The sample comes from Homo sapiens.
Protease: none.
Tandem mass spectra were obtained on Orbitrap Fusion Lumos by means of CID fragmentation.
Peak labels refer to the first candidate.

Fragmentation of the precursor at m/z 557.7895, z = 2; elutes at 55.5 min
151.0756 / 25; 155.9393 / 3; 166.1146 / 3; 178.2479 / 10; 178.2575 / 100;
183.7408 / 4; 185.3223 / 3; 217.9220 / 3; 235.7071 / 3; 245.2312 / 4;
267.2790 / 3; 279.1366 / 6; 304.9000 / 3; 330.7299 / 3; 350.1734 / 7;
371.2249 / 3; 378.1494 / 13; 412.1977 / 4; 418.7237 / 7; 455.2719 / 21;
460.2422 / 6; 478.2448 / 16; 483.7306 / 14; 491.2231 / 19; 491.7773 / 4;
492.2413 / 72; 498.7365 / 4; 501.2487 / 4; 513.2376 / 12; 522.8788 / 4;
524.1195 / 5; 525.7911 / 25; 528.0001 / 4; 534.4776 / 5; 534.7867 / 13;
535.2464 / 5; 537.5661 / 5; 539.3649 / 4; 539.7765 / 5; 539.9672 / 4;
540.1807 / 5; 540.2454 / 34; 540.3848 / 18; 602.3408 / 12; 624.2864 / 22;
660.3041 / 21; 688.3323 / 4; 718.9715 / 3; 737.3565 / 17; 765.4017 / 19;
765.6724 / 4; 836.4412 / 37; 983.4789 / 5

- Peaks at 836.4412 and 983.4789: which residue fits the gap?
  The peaks are 147.0377 apart, matching methionine (M) with oxidation with residue mass 147.0354.

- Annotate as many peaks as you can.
  279.1366 (y2); 350.1734 (y3); 513.2376 (y4); 660.3041 (y5); 455.2719 (b4); 602.3408 (b5); 765.4017 (b6); 836.4412 (b7); 418.7237 (b7 2+); 983.4789 (b8); 492.2413 (b8 2+); 483.7306 (b8-NH3 2+); 525.7911 (p-CH4SO 2+)

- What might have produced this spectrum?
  {"RQGIFYAM(ox)L": "99%"}

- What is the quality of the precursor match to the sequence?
  Calc. m/z 557.7893, error +0.3 ppm.

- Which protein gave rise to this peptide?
  Protein wntless homolog (WLS, Q5T9L3), residues 303 to 311.